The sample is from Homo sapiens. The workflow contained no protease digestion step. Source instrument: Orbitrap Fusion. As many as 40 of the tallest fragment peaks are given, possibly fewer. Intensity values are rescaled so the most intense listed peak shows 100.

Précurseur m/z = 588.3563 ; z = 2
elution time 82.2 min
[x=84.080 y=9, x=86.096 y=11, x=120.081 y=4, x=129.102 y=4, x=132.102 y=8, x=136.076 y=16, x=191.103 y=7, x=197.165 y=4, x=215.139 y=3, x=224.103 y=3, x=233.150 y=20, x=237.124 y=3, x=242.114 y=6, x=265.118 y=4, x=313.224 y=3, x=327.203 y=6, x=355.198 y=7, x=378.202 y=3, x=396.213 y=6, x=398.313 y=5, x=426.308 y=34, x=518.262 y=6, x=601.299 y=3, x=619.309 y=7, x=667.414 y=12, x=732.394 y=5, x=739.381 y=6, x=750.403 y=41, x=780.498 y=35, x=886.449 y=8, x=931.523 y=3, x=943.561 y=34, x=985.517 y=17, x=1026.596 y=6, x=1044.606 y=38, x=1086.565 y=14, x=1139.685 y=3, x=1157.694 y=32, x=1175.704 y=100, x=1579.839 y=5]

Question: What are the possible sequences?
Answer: KLAIPSGIYTL - high

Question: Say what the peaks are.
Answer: 84.080 [K-NH3 immonium], 86.096 [L/I immonium], 132.102 [y1], 136.076 [Y immonium], 215.139 [y2-H2O], 224.103 [int PSG-H2O], 233.150 [y2], 237.124 [int YT-CO], 242.114 [int PSG], 265.118 [int YT], 313.224 [b3], 355.198 [int IPSG], 378.202 [y3-H2O], 396.213 [y3], 398.313 [a4], 426.308 [b4], 518.262 [int PSGIY], 619.309 [int PSGIYT], 667.414 [b7], 732.394 [y7-H2O], 750.403 [y7], 780.498 [b8], 943.561 [b9], 1026.596 [b10-H2O], 1044.606 [b10], 1175.704 [prec]

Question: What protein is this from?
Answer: UDP-N-acetylglucosamine transporter (SLC35A3, Q9Y2D2), residues 86 to 96.

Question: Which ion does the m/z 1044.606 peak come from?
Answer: Identity of m/z 1044.606: b10 - the first 10 residues (KLAIPSGIYT), charge 1+.